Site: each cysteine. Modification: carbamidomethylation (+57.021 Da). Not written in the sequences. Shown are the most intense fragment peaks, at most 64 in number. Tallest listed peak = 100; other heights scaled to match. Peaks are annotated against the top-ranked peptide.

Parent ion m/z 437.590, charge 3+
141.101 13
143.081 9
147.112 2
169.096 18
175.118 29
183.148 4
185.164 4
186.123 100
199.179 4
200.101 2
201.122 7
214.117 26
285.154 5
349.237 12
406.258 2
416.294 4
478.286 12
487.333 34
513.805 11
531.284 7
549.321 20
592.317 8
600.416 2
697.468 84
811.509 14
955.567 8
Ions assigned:
a2: 186.123
y6: 697.468
y4: 487.333
y1: 175.118
b2: 214.117
y11²⁺: 549.321
y7: 811.509
y9²⁺: 478.286
y6²⁺: 349.237
y10²⁺: 513.805
internal AA: 143.081
y9: 955.567
b3: 285.154
y3: 416.294
internal AAG: 200.101
y7²⁺: 406.258
y5: 600.416
Rank 1: NVAAGSNPIALKR [99%]
PTMs: none; Chemical formula: C56H99N19O17; Intensity explained: 85%; Measured neutral mass: 1309.748 Da; Order not shown by the fragments: N1-V2, G5-S6, L11-K12

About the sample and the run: For digestion, trypsin was used. Measured on Q Exactive HF.